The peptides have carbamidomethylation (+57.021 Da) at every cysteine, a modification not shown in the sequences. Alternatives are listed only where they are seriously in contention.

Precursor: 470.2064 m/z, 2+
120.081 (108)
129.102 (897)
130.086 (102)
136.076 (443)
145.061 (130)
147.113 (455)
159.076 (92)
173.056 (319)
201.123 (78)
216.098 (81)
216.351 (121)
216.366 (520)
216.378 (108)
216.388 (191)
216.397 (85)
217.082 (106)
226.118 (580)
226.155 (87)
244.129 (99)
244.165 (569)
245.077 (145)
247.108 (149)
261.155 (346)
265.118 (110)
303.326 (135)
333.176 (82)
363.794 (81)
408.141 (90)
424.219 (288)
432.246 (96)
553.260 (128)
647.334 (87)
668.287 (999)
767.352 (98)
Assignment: DGVDEYNK, 0.99
Modified residues: none
Elemental formula: C39H58N10O17
Precursor mass error: +0.1 ppm
Share of listed intensity explained: 58%
Bond coverage: 6 of 7
Measured neutral mass: 938.398 Da
Order not shown by the fragments: D1-G2
Peak labels: 129.102 -> y1-H2O, 130.086 -> y1-NH3, 136.076 -> Y immonium, 145.061 -> a2, 147.113 -> y1, 173.056 -> b2, 217.082 -> internal-DE-CO, 244.129 -> a3, 245.077 -> internal-DE, 261.155 -> y2, 408.141 -> internal-DEY, 424.219 -> y3, 553.260 -> y4, 668.287 -> y5, 767.352 -> y6

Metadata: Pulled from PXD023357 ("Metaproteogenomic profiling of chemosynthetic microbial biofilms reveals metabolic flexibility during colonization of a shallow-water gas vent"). Experimental condition: organism: microbial mat metagenome (Epsilon- and Gammaproteobacteria); material: filamentous microbial biofilm; setting: shallow-water marine gas vent, about 3 m depth; extract: total protein, Laemmli buffer and urea, in-gel trypsin digest; method: label-free nanoLC-MS/MS, C18, Q Exactive HF, data-dependent acquisition. Protease: trypsin.